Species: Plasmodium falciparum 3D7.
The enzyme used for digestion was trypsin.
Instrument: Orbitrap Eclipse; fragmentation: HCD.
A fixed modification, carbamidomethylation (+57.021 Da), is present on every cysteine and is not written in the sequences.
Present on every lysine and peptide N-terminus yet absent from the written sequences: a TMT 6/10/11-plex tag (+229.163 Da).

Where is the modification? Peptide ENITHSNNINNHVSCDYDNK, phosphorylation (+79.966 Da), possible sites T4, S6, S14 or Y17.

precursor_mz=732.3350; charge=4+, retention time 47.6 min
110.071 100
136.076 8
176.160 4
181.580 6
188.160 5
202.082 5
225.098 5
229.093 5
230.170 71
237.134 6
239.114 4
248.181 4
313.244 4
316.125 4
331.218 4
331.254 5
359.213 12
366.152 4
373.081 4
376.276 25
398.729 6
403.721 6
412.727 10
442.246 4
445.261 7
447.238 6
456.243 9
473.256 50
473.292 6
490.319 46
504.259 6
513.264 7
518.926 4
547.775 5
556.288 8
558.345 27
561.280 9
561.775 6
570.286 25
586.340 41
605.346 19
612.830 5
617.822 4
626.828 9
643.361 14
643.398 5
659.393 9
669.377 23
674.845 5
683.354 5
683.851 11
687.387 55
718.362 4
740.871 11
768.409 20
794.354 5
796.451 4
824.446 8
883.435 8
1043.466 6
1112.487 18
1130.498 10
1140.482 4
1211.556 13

S14 carries the modification: ENITHSNNINNHVS[+79.9663]CDYDNK. When tested against y4 at 768.409, y5 at 883.435 and y6 at 1043.466, the placement at S14 holds and the placement at Y17 does not. The assignment to S14 agrees with b8^2+ at 570.286, b10^2+ at 683.851 and b11^2+ at 740.871, while the assignment to S6 does not. The evidence from b8^2+ at 570.286, b4 at 687.387 and b11^2+ at 740.871 fits S14 and not T4.

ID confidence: 99%
What each peak is:
110.071,Imm-H
230.170,cleaved tag
687.387,b4
473.256,b2
490.319,y2
586.340,b3
558.345,a3
570.286,b8^2+
376.276,y1
669.377,b4-18
768.409,y4
605.346,y3
1112.487,y7-98
1211.556,y8-98
359.213,b1
740.871,b11^2+
683.851,b10^2+
412.727,b5^2+
626.828,b9^2+
561.280,b8-18^2+
659.393,a4
456.243,b6^2+
136.076,Imm-Y
824.446,b5
883.435,y5
445.261,a2
513.264,b7^2+
504.259,b7-18^2+
561.775,b8-17^2+
1043.466,y6
473.292,y2-17
237.134,internal-HV
447.238,b6-18^2+
403.721,b5-18^2+
202.082,internal-SN
225.098,internal-HS
229.093,internal-NN
674.845,b10-18^2+
239.114,internal-TH
316.125,internal-SNN
796.451,a5
331.218,a1
617.822,b9-18^2+
366.152,internal-NNH